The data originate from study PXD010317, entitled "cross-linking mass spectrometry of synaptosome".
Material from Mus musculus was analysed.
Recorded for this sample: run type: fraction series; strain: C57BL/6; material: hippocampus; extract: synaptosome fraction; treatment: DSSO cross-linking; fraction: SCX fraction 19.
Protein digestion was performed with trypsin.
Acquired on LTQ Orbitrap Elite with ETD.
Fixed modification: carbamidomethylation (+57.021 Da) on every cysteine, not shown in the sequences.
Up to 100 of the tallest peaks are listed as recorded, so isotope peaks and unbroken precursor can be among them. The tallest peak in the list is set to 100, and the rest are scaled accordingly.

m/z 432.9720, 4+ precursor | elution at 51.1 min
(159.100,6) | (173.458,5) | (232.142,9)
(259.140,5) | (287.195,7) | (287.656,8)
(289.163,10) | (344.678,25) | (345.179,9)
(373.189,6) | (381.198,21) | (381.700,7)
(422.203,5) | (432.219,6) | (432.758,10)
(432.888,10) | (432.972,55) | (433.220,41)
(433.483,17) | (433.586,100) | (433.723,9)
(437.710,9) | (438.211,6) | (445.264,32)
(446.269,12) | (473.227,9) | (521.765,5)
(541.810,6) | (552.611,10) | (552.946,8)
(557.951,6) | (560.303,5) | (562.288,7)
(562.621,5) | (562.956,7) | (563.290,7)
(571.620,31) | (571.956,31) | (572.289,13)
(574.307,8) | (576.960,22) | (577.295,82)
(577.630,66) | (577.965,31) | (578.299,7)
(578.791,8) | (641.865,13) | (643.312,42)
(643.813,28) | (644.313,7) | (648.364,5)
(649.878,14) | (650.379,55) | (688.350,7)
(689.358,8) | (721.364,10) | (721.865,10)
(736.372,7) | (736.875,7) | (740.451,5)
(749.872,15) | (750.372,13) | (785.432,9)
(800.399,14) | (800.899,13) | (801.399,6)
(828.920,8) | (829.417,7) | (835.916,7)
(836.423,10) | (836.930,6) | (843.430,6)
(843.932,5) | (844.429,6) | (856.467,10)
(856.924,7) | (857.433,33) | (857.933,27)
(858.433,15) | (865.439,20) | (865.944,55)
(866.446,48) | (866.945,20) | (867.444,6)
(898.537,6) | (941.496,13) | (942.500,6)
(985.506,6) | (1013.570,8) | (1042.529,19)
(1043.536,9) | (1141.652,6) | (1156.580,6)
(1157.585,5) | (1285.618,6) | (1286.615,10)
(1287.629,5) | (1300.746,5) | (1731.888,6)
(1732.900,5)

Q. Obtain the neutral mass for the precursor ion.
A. It comes to 1727.859 Da, via (m/z − 1.00728) × 4.

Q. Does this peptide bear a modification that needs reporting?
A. None.

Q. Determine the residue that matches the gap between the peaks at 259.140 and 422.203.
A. The gap equals 163.063 and corresponds to tyrosine (Y), which has a residue mass of 163.063.

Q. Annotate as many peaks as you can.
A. [(232.142, "z2 +TK"), (289.163, "z3 +G"), (445.264, "z4 +R"), (287.656, "z5^2 +E"), (688.350, "z6 +N"), (344.678, "z6^2"), (373.189, "z7^2 +G"), (437.710, "z8^2 +E"), (473.227, "z9^2 +A"), (736.372, "z13^2"), (552.611, "z15^3 +SP"), (259.140, "c3 +GSP"), (422.203, "c4 +Y"), (648.364, "c6 +II"), (785.432, "c7 +H"), (985.506, "c9 +AE"), (1042.529, "c10 +G"), (521.765, "c10^2"), (1156.580, "c11 +N"), (578.791, "c11^2"), (1285.618, "c12 +E"), (643.312, "c12^2"), (721.364, "c13^2 +R"), (749.872, "c14^2 +G"), (800.399, "c15^2 +T"), (446.269, "z4+H"), (689.358, "z6+H"), (432.972, "precursor^4"), (576.960, "precursor^3"), (345.179, "z6^2 isotope"), (433.220, "precursor^4 isotope"), (438.211, "z8^2 isotope"), (552.946, "z15^3 isotope"), (643.813, "c12^2 isotope"), (644.313, "c12^2 2nd isotope"), (721.865, "c13^2 isotope"), (736.875, "z13^2 isotope"), (750.372, "c14^2 isotope"), (800.899, "c15^2 isotope"), (801.399, "c15^2 2nd isotope"), (1043.536, "c10 isotope"), (1157.585, "c11 isotope")]

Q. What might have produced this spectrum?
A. GSPYIIHAEGNERGTK
Confidence in the match: 99%
Runners-up: nothing close

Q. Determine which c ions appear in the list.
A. c3, c4, c6, c7, c9, c10, c11, c12, c13, c14 and c15.

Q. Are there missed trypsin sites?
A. The chain stayed uncut after R13, which makes 1.

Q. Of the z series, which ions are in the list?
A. z2, z3, z4, z5, z6, z7, z8, z9, z13 and z15.